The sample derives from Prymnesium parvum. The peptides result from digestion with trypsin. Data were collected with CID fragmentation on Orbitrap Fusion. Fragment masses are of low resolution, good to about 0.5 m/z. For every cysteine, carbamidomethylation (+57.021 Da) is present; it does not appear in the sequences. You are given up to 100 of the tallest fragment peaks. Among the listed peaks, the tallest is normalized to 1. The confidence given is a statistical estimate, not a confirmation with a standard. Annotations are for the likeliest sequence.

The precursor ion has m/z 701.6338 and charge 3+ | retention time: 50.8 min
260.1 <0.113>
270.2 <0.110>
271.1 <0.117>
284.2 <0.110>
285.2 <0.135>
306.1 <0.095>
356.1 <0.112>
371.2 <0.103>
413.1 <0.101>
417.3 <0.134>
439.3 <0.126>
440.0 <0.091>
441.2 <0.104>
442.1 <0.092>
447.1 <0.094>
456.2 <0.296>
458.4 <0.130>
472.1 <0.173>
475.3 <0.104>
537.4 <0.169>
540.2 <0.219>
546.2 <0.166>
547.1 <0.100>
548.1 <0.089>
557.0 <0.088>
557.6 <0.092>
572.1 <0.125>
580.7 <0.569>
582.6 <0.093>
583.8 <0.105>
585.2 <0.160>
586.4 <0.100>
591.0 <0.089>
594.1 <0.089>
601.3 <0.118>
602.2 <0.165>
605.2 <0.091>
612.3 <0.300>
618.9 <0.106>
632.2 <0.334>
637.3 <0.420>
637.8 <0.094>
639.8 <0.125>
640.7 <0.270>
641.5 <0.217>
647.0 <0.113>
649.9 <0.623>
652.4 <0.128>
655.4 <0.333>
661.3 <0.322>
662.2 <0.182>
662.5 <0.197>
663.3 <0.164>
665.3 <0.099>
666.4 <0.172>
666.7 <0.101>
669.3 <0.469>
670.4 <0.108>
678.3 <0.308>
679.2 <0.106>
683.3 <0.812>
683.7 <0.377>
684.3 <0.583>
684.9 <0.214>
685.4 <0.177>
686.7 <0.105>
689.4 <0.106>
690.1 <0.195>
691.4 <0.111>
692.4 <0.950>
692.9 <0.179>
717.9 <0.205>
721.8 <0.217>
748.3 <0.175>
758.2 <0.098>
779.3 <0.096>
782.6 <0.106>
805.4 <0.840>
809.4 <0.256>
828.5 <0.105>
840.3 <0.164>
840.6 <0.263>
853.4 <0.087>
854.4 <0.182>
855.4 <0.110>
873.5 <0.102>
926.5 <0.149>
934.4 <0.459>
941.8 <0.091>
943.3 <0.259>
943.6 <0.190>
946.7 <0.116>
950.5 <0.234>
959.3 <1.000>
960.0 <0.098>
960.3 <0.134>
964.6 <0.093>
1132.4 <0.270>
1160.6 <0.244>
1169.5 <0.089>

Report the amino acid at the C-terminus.
Arginine [R].

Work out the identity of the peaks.
y3 (417.3) | y4 (546.2) | y10^2 (580.7) | b10^2 (585.2) | b11^2 (649.9) | y5 (661.3) | y5 isotope (662.2) | b12-18^2 (669.3) | b12^2 (678.3) | b13^2 (721.8) | y6 (748.3) | b14^2 (779.3) | y7 (805.4) | y14^2 (809.4) | y8 (934.4) | b8 (943.3) | y16^2 (959.3) | b10 (1169.5)

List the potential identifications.
GQWNGREDPEEGSDEIER [high, 99%]

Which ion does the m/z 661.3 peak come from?
m/z: 661.3 | Ion: y5 | Description: the last 5 residues (DEIER), charge 1+